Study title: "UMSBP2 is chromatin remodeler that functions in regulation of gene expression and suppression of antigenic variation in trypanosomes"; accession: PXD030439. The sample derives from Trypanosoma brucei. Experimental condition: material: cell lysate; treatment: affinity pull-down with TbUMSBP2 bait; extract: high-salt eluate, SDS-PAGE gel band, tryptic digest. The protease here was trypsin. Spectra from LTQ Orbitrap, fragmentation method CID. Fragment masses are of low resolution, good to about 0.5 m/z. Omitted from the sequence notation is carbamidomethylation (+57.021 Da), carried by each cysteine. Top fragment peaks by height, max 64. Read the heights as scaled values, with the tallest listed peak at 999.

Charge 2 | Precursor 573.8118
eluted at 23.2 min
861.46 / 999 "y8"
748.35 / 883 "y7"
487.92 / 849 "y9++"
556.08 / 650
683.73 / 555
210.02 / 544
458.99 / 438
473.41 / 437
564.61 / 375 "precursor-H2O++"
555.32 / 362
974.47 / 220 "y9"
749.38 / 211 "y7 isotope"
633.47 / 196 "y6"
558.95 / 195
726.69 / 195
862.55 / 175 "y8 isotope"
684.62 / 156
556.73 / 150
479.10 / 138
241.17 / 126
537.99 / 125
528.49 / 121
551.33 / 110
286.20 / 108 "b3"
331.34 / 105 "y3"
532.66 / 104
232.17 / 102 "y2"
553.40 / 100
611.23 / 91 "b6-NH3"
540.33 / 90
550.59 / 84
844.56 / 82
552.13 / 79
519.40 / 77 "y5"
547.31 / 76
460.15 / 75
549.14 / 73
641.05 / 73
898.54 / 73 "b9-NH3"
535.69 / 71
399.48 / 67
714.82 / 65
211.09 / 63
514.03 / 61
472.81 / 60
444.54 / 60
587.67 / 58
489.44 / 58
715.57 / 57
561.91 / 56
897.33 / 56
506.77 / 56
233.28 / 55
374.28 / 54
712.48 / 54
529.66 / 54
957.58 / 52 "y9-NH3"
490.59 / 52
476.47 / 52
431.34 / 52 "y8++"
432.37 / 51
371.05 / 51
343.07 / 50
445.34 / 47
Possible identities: {"TAILDNSTVGR": "secure"}
PTMs: none; Formula: C47H83N15O18; Calculated mass: 1145.6041 Da; Precursor error: +4.4 ppm; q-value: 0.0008; From protein: mannose-1-phosphate guanylyltransferase (Tb08.26N11.540, Q581X7); Protein positions: 298-308; Protein's organism: Trypanosoma brucei; Residues the ladder does not order: T1-A2, S7-T8, G10-R11